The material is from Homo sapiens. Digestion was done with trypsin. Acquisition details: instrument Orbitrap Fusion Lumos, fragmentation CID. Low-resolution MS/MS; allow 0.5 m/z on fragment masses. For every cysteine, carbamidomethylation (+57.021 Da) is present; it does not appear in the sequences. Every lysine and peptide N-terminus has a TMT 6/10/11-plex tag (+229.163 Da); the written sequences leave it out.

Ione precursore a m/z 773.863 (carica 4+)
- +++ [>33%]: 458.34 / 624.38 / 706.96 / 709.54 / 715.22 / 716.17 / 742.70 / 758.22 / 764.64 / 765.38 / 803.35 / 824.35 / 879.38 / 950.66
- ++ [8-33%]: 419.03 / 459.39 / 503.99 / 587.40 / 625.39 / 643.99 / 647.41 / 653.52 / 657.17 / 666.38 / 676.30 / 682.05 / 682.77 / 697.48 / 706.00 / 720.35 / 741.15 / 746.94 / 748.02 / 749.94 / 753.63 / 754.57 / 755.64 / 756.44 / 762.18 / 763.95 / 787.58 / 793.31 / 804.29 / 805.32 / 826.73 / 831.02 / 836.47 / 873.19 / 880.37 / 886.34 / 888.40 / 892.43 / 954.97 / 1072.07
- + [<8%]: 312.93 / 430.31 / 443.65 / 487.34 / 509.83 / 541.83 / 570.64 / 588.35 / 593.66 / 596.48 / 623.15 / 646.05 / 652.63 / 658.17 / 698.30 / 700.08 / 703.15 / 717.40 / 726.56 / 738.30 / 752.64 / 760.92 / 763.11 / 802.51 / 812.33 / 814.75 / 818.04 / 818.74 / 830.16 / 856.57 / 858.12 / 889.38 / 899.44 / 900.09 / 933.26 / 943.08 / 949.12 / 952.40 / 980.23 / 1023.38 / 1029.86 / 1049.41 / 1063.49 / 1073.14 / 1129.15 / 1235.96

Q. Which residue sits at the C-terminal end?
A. Residue: arginine (R).

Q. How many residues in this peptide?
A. The peptide has 24 residues.

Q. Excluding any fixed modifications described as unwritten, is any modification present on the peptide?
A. Yes, record oxidation on M17.

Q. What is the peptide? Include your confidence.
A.
#1 AEGHPDSLKDNSSCSVM(+15.99)SEEPEGR (prob. 0.99)

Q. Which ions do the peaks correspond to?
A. 879.38 -> b20+++ | 950.66 -> y8+ | 715.22 -> b16+++ | 458.34 -> y4+ | 624.38 -> b4+ | 803.35 -> y7+ | 836.47 -> b6+ | 587.40 -> y5+ | 625.39 -> b4+ isotope | 419.03 -> b6++ | 793.31 -> y14++ or b18+++ | 804.29 -> y7+ isotope | 1072.07 -> b16++ | 697.48 -> b9++ | 1129.15 -> y18++ | 430.31 -> b2+ | 588.35 -> y5+ isotope | 1049.41 -> y9+ | 487.34 -> b3+

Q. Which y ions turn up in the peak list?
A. y4, y5, y7, y8, y9 and y18.

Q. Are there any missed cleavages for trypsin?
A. The sequence shows 1: after K9.

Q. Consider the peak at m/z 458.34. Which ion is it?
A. At m/z 458.34: y4+, corresponding to the last 4 residues (PEGR), charge 1+.

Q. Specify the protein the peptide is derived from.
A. Nectin-4 (NECTIN4, Q96NY8), residues 420 to 443.